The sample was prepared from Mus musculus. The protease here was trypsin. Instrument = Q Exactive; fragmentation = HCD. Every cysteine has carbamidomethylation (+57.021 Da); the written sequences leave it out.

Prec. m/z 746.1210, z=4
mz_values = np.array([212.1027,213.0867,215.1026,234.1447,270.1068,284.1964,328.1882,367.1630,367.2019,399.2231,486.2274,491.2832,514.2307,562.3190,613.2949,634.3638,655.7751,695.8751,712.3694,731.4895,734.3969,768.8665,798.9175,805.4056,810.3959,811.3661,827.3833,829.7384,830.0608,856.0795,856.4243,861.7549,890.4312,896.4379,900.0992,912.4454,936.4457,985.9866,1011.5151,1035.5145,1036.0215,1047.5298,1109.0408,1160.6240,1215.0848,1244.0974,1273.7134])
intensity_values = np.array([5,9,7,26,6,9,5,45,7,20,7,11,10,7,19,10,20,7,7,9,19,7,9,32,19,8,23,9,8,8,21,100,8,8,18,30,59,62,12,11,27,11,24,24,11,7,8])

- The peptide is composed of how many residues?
  27 residues long.

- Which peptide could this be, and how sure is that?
  ALVDPGPDFVVCDEGHILK[+114.0429]NEASAVSK
Confidence: high

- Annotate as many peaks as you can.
  234.1447: y2, 491.2832: y5, 562.3190: y6, 805.4056: y8, 1047.5298: y9, 1160.6240: y10, 1273.7134: y11, 734.3969: y13++, 798.9175: y14++, 856.4243: y15++, 936.4457: y16++, 985.9866: y17++, 1035.5145: y18++, 1109.0408: y19++, 1215.0848: y21++, 810.3959: y21+++, 861.7549: y23+++, 900.0992: y24+++, 284.1964: b3, 399.2231: b4, 912.4454: b9, 1011.5151: b10, 213.0867: int(DP), 215.1026: int(VD), 270.1068: int(DPG), 328.1882: int(LVD), 367.1630: int(DPGP), 486.2274: int(K[+114.0429]NE), 514.2307: int(PGPDF), 613.2949: int(PGPDFV), 1036.0215: y18++ isotope

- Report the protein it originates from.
  Transcriptional regulator ATRX (Atrx, Q61687), residues 1692 to 1718.

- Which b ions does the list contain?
  b3, b4, b9 and b10.

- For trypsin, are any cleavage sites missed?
  None were missed.

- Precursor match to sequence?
  Computed m/z 746.1223, giving -1.7 ppm error.